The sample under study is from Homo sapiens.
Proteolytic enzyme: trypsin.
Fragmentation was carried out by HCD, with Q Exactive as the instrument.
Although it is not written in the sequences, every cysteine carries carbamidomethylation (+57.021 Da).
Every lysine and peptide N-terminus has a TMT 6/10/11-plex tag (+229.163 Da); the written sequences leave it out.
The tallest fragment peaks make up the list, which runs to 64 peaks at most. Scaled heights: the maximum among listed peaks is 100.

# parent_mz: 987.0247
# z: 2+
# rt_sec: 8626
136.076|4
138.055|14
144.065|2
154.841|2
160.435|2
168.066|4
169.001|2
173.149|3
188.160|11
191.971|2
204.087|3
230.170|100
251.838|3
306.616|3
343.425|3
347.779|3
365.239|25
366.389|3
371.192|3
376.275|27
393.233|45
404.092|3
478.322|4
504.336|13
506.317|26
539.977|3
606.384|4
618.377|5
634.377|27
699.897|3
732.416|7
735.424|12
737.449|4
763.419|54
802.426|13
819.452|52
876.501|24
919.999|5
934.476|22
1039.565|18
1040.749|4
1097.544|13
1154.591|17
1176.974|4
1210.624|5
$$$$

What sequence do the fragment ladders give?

Charge 2+ and m/z 987.0247 put the neutral mass of the precursor at 1972.035 Da.

The y ions, taken from the C-terminus, build up from water plus a proton (19.018):
y1 376.275: +357.257 = K(+229.16)
y2 504.336: +128.061 = Q
y3 618.377: +114.041 = N
y4 732.416: +114.039 = N
y5 819.452: +87.036 = S
y6 934.476: +115.024 = possibly D
y7 1097.544: +163.068 = Y
y8 1210.624: +113.080 = L/I
What is left from the last y ion to MH+: 762.42 = an unread stretch

From a start of one proton (1.007), the b ions read from the N-terminal end:
b1 393.233: +392.226 = Y with the terminal +229.16
b2 506.317: +113.084 = L/I
b3 634.377: +128.060 = Q
b4 763.419: +129.042 = E
b5 876.501: +113.082 = L/I
b6 1039.565: +163.064 = Y
b7 1154.591: +115.026 = possibly D

The steps fix YLQELY(115.026 Da)SNNQK, where a mass stands for residues that they leave open. I and L are not distinguished.

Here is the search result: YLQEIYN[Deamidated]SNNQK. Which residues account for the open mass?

Gap 115.026 -> N[Deamidated] (115.027)
Its calculated mass is 1972.031 Da, and the precursor gives 1972.035.

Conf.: very high
Annotated peaks: 376.275 [y1]; 504.336 [y2]; 618.377 [y3]; 732.416 [y4]; 819.452 [y5]; 934.476 [y6]; 1097.544 [y7]; 1210.624 [y8]; 393.233 [b1]; 506.317 [b2]; 634.377 [b3]; 763.419 [b4]; 876.501 [b5]; 1039.565 [b6]; 1154.591 [b7]; 802.426 [y5-NH3]; 365.239 [a1]; 478.322 [a2]; 606.384 [a3]; 735.424 [a4]; 371.192 [int. LQE]; 136.076 [Y immonium]; 230.170 [intact tag]